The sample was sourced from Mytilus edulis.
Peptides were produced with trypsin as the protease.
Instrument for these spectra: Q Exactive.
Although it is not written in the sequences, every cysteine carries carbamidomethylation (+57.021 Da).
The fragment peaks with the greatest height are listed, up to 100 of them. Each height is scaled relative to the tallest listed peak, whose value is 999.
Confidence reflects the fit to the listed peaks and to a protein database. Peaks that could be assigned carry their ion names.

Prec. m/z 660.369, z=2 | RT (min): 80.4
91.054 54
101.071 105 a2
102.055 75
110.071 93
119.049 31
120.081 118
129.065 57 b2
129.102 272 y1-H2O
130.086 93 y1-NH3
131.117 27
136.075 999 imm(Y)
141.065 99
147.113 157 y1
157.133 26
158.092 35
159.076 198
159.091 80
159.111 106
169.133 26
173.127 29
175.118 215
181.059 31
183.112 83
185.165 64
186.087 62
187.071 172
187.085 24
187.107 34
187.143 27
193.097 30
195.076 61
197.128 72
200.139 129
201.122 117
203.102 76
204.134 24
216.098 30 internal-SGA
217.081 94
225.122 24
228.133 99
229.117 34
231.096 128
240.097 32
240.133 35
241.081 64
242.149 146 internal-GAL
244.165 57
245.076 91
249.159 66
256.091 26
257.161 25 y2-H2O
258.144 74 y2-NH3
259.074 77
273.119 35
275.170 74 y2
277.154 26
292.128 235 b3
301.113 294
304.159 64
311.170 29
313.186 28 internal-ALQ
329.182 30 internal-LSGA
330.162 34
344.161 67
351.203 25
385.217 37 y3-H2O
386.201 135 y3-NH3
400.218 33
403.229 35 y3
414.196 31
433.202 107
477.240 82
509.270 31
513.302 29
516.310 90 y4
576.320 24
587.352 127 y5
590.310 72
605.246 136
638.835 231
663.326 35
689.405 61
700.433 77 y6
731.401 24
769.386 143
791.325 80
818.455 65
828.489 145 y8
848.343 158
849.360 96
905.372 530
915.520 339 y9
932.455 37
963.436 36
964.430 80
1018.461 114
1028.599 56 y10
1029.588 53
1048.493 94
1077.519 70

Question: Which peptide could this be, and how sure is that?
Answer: AGYLSGALALQQK
Posterior probability: 99%